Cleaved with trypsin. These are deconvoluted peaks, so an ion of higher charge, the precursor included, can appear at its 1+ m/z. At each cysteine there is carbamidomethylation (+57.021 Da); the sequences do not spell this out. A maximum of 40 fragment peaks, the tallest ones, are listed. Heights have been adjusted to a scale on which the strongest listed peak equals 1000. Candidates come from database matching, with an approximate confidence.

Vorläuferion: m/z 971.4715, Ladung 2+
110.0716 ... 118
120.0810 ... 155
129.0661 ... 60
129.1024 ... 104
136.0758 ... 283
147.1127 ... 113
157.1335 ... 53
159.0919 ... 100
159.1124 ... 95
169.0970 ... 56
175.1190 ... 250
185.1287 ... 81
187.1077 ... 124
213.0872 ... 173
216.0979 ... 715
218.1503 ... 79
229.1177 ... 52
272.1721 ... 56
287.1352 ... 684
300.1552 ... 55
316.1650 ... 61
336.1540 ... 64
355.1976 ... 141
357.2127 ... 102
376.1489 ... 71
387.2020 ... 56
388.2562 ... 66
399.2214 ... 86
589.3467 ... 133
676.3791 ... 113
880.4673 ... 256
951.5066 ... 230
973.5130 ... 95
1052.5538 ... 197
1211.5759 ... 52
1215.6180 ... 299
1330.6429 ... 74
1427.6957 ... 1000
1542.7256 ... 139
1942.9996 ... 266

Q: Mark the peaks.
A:
175.12 → y1 +R
589.35 → y5
676.38 → y6 +S
880.47 → y8 +GF
951.51 → y9 +A
1052.55 → y10 +T
1215.62 → y11 +Y
1330.64 → y12 +D
1427.70 → y13 +P
1542.73 → y14 +D
216.10 → b2 +TN
287.14 → b3 +A
129.07 → int(AG)
157.13 → int(AL-CO)
185.13 → int(AL)
213.09 → int(DP)
229.12 → int(LD)
300.16 → int(ALD)
316.17 → int(PFA)
336.15 → int(YTA)
376.15 → int(PDY)
120.08 → imm F
136.08 → imm Y

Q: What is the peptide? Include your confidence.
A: TNALDPDYTAGFSPFAVR
Confidence in the match: almost certain, 99%
Other candidates: nothing close

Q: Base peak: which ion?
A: mz=1427.6957; ion=y13; description=the last 13 residues (PDYTAGFSPFAVR), charge 1+

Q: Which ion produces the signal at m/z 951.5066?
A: m/z 951.5066 is assigned as y9, that is, the last 9 residues (AGFSPFAVR), charge 1+.

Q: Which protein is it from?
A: RNA-binding protein NOB1 (LOC118274296, A0A2H1VJX2, Spodoptera frugiperda), residues 378 to 395.